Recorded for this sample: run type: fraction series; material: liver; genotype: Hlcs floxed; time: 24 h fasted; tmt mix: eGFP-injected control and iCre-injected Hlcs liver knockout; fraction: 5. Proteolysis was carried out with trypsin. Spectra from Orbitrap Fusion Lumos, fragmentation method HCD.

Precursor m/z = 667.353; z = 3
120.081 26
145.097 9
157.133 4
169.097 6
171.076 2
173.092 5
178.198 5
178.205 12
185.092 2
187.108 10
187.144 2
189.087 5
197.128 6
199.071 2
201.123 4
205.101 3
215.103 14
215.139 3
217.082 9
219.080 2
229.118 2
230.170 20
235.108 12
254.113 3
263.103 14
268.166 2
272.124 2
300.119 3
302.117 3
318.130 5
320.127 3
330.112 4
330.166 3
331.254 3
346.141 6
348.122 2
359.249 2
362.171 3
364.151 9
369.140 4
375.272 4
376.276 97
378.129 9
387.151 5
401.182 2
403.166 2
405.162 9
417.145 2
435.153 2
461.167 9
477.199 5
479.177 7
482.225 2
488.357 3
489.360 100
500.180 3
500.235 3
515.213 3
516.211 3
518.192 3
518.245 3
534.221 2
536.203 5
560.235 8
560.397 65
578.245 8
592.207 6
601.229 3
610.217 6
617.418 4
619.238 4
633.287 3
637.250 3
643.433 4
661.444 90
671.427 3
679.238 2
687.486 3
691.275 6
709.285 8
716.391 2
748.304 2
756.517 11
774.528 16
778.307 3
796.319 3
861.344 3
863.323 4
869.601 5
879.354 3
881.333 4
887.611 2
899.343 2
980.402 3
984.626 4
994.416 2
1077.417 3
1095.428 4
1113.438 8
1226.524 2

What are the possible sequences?
1. VDFDTMSTTDLLTALK[TMT6plex]: 0.99

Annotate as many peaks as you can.
120.081 immonium F | 145.097 internal TA-CO | 171.076 internal ST-H2O | 173.092 internal TA | 187.108 a2+ | 187.144 internal LT-CO | 189.087 internal ST | 197.128 internal LT-H2O | 199.071 internal DT-H2O | 201.123 internal DL-CO | 215.103 b2+ | 215.139 internal LT | 217.082 internal DT | 219.080 internal MS | 229.118 internal DL | 230.170 cleaved tag | 235.108 internal DF-CO | 263.103 internal DF | 300.119 internal TTD-H2O | 302.117 internal TMS-H2O | 318.130 internal TTD | 320.127 internal TMS | 330.112 internal DTM-H2O | 330.166 internal TDL | 346.141 internal FDT-H2O | 348.122 internal DTM | 359.249 y1-NH3+ | 362.171 b3+ | 364.151 internal FDT | 376.276 y1+ | 378.129 internal DFD | 405.162 internal STTD | 435.153 internal DTMS | 477.199 b4+ | 479.177 internal DFDT | 489.360 y2+ | 560.235 b5-H2O+ | 560.397 y3+ | 578.245 b5+ | 643.433 y4-H2O+ | 661.444 y4+ | 691.275 b6-H2O+ | 709.285 b6+ | 756.517 y5-H2O+ | 774.528 y5+ | 778.307 b7-H2O+ | 796.319 b7+ | 869.601 y6-H2O+ | 879.354 b8-H2O+ | 887.611 y6+ | 980.402 b9-H2O+ | 984.626 y7-H2O+ | 1095.428 b10-H2O+ | 1113.438 b10+ | 1226.524 b11+

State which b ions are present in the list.
b2, b3, b4, b5, b6, b7, b10 and b11.

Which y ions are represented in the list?
y1, y2, y3, y4, y5 and y6.